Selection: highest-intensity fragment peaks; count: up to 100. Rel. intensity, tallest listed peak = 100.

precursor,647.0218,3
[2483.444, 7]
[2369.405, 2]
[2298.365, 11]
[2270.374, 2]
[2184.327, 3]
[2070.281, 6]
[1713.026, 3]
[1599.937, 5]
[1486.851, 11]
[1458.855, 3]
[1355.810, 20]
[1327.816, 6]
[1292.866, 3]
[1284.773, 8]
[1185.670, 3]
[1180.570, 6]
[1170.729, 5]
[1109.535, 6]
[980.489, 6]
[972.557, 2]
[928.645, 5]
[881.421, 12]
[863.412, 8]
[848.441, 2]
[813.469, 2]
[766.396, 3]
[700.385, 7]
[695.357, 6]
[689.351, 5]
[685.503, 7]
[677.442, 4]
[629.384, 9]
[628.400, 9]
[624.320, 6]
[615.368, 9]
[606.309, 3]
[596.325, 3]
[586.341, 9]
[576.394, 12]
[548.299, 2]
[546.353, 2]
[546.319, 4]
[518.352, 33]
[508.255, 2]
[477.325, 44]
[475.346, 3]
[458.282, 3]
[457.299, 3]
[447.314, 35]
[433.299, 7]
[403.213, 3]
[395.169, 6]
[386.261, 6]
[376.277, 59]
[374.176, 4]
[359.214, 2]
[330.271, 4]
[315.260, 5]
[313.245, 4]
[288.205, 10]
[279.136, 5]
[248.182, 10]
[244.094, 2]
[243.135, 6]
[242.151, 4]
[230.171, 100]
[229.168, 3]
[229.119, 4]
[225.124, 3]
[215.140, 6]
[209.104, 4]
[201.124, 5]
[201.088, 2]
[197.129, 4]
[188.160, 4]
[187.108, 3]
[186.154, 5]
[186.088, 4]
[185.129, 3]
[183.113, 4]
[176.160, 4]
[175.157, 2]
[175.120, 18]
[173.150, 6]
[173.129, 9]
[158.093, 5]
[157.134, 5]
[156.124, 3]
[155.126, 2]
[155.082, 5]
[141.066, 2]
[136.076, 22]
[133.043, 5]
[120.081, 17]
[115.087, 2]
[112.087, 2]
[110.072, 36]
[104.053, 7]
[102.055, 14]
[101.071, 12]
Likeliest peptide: ELMLHAADVEALQAAK[TMT6plex]
How sure: 99%
Chemical formula: C82[13C]4H144N21[15N]O26S
Intensity explained: 47%
Bond coverage: 12 of 15
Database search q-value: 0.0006
Neutral mass: 1938.044 Da
Order taken from the database: E1-L2, L4-H5, L12-Q13
Peak identities:
| m/z | ion |
|---|---|
| 230.171 | whole tag |
| 376.277 | y(1) |
| 110.072 | imm. H |
| 447.314 | y(2) |
| 518.352 | y(3) |
| 102.055 | a(1) |
| 881.421 | b(8) |
| 101.071 | imm. Q |
| 628.400 | y(4)-H2O |
| 629.384 | y(4)-NH3 |
| 863.412 | b(8)-H2O |
| 104.053 | imm. M |
| 395.169 | int HAAD |
| 215.140 | a(2) |
| 980.489 | b(9) |
| 624.320 | b(5) |
| 243.135 | b(2) |
| 695.357 | b(6) |
| 1109.535 | b(10) |
| 1180.570 | b(11) |
| 374.176 | b(3) |
| 606.309 | b(5)-H2O |
| 225.124 | b(2)-H2O |
| 766.396 | b(7) |
| 596.325 | a(5) |

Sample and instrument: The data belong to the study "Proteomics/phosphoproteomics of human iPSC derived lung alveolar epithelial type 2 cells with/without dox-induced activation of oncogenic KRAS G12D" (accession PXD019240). The sample was taken from Homo sapiens. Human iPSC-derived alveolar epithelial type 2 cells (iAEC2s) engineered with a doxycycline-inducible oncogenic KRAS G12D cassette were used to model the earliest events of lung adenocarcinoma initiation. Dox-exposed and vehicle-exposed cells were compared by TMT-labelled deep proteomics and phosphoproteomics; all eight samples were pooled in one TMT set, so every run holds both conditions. Sample conditions: strain: iPSC line with NKX2-1 GFP and SFTPC tdTomato reporters; material: iPSC-derived alveolar epithelial type 2 cells; genotype: doxycycline-inducible KRAS G12D in AAVS1; extract: whole proteome; tmt mix: doxycycline vs vehicle. Digest: trypsin. Note that the instrument was Q Exactive HF-X. Fragment peaks have been charge-reduced to 1+ wherever their charge could be determined.